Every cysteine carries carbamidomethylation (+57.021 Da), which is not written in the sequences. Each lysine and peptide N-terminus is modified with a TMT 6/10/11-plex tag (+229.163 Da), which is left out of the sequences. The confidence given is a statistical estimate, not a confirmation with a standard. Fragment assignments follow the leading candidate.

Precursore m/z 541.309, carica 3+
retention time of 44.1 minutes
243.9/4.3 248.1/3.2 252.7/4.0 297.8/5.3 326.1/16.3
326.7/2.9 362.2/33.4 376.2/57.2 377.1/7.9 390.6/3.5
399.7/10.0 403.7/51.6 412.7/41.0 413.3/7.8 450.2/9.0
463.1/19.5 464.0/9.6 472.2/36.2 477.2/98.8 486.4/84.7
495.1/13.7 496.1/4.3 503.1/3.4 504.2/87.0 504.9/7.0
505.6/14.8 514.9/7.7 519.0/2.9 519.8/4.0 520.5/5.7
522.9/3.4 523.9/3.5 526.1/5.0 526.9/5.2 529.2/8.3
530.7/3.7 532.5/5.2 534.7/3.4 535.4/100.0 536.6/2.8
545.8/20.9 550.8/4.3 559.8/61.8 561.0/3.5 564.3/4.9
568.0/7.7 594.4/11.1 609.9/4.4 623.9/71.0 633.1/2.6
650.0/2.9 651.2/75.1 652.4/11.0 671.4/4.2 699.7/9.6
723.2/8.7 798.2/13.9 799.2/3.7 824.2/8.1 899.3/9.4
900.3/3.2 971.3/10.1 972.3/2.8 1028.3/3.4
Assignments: 376.2 y1, 504.2 y2, 651.2 y3, 326.1 y3²⁺, 798.2 y4, 399.7 y4²⁺, 899.3 y5, 450.2 y5²⁺, 1028.3 y6, 564.3 y7²⁺, 495.1 b2, 248.1 b2²⁺, 594.4 b3, 723.2 b4, 362.2 b4²⁺, 824.2 b5, 412.7 b5²⁺, 971.3 b6, 486.4 b6²⁺, 559.8 b7²⁺, 623.9 b8²⁺, 505.6 y6-H2O²⁺, 403.7 b5-H2O²⁺, 477.2 b6-H2O²⁺ or b2-H2O, 535.4 prec-H2O³⁺, 377.1 y1+i, 496.1 b2+i, 652.4 y3+i, 799.2 y4+i, 900.3 y5+i, 972.3 b6+i
First choice: QHVETFFQK
Estimated confidence: almost certain, 99%
Modifications: only the fixed ones; Formula: C70[13C]8H118N16[15N]2O19; Monoisotopic mass: 1620.9030 Da; Explained intensity: 81%; Backbone bonds with an ion: 7 of 8; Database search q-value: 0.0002; Organism: Mus musculus

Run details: Organism of origin: Mus musculus. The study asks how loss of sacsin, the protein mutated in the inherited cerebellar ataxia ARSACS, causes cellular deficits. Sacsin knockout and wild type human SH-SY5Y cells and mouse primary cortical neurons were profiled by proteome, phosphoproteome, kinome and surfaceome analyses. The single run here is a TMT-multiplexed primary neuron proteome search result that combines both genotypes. Digestion of the proteins employed trypsin. Fragmentation used: CID. MS2 resolution: low (0.5 m/z tolerance).